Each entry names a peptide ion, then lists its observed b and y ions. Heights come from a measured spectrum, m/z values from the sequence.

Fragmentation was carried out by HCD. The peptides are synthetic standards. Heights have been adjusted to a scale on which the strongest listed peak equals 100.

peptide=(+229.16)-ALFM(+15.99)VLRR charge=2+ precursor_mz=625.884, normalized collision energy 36
175.119 [100] = y1
301.207 [14] = b1
331.220 [2] = y2
414.291 [12] = b2
444.304 [2] = y3
538.828 [5] = b7²⁺
543.373 [2] = y4
561.360 [10] = b3
708.395 [3] = b4
807.464 [4] = b5
837.476 [2] = y6
920.548 [3] = b6
1076.649 [12] = b7

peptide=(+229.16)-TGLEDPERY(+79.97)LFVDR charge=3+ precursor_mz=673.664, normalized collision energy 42
175.119 [100] = y1
290.146 [18] = y2
331.218 [13] = b1
388.239 [20] = b2
389.214 [8] = y3
501.323 [24] = b3
524.752 [14] = y7²⁺
536.283 [13] = y4
564.298 [5] = b8²⁺
630.366 [25] = b4
637.800 [86] = y9²⁺
649.367 [11] = y5
685.813 [6] = b9²⁺
695.314 [3] = y10²⁺
742.355 [6] = b10²⁺
745.393 [96] = b5
815.889 [3] = b11²⁺
816.377 [3] = y12²⁺
892.396 [9] = y6
922.937 [2] = b13²⁺

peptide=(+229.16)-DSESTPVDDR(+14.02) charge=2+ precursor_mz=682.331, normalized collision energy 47
189.135 [100] = y1
304.162 [100] = y2
345.197 [28] = b1
419.188 [4] = y3
432.229 [14] = b2
561.272 [19] = b3
615.310 [5] = y5
648.304 [16] = b4
716.357 [1] = y6
749.352 [7] = b5
803.389 [2] = y7

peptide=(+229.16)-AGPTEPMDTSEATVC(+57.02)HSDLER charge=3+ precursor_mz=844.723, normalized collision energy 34
175.119 [12] = y1
378.685 [4] = y6²⁺
417.246 [20] = y3
458.701 [5] = y7²⁺
556.329 [10] = b4
558.759 [4] = y9²⁺
594.277 [6] = y10²⁺
619.305 [15] = y5
685.372 [100] = b5
756.363 [16] = y6
913.465 [13] = b7
916.394 [44] = y7
1015.463 [21] = y8
1028.492 [24] = b8
1058.462 [4] = b18²⁺
1116.510 [27] = y9
1129.540 [6] = b9
1187.547 [19] = y10
1316.590 [6] = y11
1345.614 [5] = b11
1403.622 [6] = y12

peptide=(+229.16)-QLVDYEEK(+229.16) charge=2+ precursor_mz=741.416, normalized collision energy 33
358.229 [93] = b1
376.276 [48] = y1
471.313 [64] = b2
505.318 [37] = y2
570.381 [38] = b3
634.361 [22] = y3
685.408 [100] = b4
797.424 [88] = y4
848.472 [15] = b5
912.451 [49] = y5
977.514 [21] = b6
1011.520 [39] = y6
1106.557 [17] = b7
1124.604 [48] = y7

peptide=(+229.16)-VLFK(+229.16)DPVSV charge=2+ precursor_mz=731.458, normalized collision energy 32
329.239 [11] = b1
401.239 [3] = y4
442.323 [5] = b2
473.828 [4] = b4²⁺
531.342 [100] = b5²⁺
579.868 [3] = b6²⁺
589.391 [2] = b3
629.402 [18] = b7²⁺
672.918 [5] = b8²⁺
1020.593 [1] = y7
1061.676 [1] = b5
1133.677 [2] = y8

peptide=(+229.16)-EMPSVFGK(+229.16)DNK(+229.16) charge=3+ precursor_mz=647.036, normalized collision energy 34
359.213 [67] = b1
490.253 [50] = b2
490.319 [50] = y2
583.850 [17] = y6²⁺
725.427 [100] = y9²⁺
790.947 [33] = y10²⁺